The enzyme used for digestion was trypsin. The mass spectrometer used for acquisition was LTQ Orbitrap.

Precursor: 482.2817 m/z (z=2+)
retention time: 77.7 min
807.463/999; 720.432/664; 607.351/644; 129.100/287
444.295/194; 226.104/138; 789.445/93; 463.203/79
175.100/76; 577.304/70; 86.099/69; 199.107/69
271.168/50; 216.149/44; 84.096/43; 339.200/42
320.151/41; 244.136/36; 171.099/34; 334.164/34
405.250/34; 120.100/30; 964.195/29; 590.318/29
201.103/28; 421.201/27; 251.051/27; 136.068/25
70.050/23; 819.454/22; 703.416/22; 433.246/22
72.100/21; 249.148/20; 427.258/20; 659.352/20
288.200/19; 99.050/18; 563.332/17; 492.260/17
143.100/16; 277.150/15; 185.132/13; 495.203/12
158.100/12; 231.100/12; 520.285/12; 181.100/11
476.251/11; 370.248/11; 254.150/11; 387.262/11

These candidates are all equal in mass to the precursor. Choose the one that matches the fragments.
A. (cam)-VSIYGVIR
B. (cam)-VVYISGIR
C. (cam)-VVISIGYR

The peptide is (cam)-VSIYGVIR (A). Count of matched b and y ions: 8 for A, 3 for B and 2 for C.

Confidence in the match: 0.90
Fragment ions: 129.10: a1, 277.15: internal-IY, 288.20: y2, 339.20: b3-H2O, 370.25: y3-NH3, 387.26: y3, 427.26: y4-NH3, 444.30: y4, 520.29: b4, 577.30: b5, 590.32: y5-NH3, 607.35: y5, 703.42: y6-NH3, 720.43: y6, 789.45: b7, 807.46: y7